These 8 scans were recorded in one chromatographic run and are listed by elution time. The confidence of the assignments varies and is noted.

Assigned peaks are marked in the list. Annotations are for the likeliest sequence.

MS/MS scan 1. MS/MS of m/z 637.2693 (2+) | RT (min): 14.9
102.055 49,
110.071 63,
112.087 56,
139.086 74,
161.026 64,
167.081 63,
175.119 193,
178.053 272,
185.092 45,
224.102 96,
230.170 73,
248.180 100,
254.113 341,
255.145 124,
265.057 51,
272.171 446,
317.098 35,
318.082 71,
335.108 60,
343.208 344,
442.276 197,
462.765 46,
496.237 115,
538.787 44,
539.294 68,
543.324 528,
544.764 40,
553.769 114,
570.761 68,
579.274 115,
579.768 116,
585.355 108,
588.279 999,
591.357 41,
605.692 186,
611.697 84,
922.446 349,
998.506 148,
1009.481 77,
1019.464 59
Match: unknown

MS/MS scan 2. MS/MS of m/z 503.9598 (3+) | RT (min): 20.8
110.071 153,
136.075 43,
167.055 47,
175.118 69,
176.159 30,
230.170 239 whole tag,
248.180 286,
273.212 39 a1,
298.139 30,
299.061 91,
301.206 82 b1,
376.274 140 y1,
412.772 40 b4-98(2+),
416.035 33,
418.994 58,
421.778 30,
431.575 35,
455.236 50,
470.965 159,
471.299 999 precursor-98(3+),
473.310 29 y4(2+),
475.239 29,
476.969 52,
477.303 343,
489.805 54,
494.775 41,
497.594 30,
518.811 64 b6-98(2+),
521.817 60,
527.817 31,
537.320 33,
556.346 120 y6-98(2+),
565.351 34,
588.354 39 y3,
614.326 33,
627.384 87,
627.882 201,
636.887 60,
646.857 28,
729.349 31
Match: [TMT6plex]-APS[Phospho]K[TMT6plex]PDK[TMT6plex]
ID confidence: leaning

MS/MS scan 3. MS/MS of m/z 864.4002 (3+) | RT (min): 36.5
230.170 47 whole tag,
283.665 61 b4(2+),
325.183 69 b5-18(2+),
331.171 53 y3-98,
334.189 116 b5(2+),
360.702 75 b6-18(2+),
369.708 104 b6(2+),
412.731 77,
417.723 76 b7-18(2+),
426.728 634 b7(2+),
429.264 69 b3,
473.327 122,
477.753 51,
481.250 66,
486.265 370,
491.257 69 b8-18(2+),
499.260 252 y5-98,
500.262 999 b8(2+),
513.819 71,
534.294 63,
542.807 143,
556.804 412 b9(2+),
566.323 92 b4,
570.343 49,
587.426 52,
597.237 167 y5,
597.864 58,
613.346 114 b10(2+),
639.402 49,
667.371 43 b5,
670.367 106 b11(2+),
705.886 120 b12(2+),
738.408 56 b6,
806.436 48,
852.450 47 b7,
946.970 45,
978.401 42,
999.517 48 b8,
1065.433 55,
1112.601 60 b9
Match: [TMT6plex]-GAAHTANFLLNASGGTTT[Phospho]PAS[Phospho]SR
ID confidence: doubtful
Could also be: [TMT6plex]-GAAHTANFLLNASGGTTT[Phospho]PASS[Phospho]R [doubtful]; [TMT6plex]-GAAHTANFLLNAS[Phospho]GGTTTPAS[Phospho]SR [doubtful]; [TMT6plex]-GAAHTANFLLNAS[Phospho]GGTTTPASS[Phospho]R [doubtful]
These differ only in where the modification sits.

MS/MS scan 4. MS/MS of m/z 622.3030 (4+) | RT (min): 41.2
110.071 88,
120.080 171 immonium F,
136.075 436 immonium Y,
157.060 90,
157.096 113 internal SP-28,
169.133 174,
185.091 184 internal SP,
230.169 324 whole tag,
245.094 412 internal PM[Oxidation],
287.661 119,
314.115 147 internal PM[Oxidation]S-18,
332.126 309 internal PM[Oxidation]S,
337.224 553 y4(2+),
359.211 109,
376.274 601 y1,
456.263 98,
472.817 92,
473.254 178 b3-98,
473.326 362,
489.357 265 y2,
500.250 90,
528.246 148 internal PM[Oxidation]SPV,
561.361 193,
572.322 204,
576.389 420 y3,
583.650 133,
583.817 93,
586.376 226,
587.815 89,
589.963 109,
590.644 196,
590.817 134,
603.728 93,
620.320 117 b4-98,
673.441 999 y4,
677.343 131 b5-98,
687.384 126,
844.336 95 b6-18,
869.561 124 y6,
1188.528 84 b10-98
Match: [TMT6plex]-SS[Phospho]SFGSSSSYPM[Oxidation]SPVPSIK[TMT6plex]
ID confidence: tentative
Could also be: [TMT6plex]-SSS[Phospho]FGSSSSYPM[Oxidation]SPVPSIK[TMT6plex] [doubtful]; [TMT6plex]-S[Phospho]SSFGSSSSYPM[Oxidation]SPVPSIK[TMT6plex] [doubtful]
These differ only in where the modification sits.
Taxon: Danio rerio

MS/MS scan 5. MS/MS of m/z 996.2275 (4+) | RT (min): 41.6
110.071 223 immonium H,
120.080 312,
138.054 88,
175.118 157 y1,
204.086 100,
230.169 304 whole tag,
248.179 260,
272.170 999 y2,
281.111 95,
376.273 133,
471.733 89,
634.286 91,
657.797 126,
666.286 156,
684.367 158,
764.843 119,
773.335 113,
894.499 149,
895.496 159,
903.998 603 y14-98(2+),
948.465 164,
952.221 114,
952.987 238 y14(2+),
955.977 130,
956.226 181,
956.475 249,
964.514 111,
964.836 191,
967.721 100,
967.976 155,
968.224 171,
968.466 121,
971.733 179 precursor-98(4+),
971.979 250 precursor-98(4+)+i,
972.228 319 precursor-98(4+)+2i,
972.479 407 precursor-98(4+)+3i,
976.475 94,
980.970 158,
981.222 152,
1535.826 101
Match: [TMT6plex]-VEM[Oxidation]GTSNHNDVDM[Oxidation]SWIPQETLNQINK[TMT6plex]AS[Phospho]PR
ID confidence: tentative

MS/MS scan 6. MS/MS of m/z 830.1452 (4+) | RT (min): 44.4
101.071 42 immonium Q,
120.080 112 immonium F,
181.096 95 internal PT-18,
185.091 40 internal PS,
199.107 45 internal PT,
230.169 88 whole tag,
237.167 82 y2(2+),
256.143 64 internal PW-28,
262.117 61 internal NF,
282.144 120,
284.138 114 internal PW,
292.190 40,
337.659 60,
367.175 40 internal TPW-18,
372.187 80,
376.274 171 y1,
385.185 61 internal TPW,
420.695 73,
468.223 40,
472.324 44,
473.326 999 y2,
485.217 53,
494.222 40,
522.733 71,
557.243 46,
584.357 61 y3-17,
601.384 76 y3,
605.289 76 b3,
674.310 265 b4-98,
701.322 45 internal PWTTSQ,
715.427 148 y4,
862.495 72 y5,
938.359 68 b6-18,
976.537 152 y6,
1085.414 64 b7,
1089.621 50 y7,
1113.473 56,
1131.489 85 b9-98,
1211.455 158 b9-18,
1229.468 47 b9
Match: [TMT6plex]-TC[Carbamidomethyl]NS[Phospho]PSEGSPTTPWTTSQINFNQPK[TMT6plex]
ID confidence: fairly confident
PTMs: a TMT 6/10/11-plex tag on the N-terminus, carbamidomethylation on C2, phosphorylation on S4 and a TMT 6/10/11-plex tag on K25
Share of listed intensity explained: 82%
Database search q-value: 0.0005
Taxon: Danio rerio

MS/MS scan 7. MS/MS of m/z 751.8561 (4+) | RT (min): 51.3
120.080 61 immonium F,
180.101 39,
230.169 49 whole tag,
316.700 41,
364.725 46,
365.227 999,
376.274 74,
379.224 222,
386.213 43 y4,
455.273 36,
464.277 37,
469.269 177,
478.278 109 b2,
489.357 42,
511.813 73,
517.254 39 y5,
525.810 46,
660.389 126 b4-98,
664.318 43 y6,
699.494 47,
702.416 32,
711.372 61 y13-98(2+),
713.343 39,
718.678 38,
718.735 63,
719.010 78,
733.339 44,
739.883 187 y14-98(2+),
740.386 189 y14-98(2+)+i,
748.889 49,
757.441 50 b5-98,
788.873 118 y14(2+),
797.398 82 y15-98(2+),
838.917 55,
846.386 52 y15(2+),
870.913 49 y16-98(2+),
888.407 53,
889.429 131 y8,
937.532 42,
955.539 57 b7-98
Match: [TMT6plex]-TFLS[Phospho]PPTLM[Oxidation]DGPPRLS[Phospho]PQFMGPGR
ID confidence: fairly confident
PTMs: a TMT 6/10/11-plex tag on the N-terminus, phosphorylation on S4, oxidation on M9 and phosphorylation on S16
Share of listed intensity explained: 38%
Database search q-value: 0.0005
Taxon: Danio rerio

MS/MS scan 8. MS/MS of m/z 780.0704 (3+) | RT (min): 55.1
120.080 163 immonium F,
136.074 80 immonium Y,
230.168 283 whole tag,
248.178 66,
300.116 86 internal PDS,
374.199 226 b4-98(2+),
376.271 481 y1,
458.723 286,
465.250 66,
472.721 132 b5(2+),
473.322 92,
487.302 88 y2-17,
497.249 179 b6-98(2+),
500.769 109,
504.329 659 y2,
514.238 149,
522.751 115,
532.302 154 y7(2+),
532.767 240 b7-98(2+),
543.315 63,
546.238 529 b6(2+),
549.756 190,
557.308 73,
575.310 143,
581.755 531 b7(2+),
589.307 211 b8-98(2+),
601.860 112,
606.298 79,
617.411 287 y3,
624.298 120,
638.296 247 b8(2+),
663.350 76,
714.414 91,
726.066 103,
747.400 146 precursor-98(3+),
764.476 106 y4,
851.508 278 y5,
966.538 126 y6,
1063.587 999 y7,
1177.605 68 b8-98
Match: [TMT6plex]-RYS[Phospho]EVM[Oxidation]ALPDSFIQK[TMT6plex]
ID confidence: confident
PTMs: a TMT 6/10/11-plex tag on the N-terminus, phosphorylation on S3, oxidation on M6 and a TMT 6/10/11-plex tag on K15
Share of listed intensity explained: 77%
Taxon: Danio rerio

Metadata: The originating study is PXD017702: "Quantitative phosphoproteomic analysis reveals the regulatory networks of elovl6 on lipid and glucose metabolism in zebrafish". The sample under study is from Danio rerio. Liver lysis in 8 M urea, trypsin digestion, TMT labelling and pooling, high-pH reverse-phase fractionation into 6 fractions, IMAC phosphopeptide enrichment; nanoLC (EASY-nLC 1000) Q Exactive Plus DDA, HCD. Protease: trypsin. Spectra from Q Exactive Plus, fragmentation method HCD.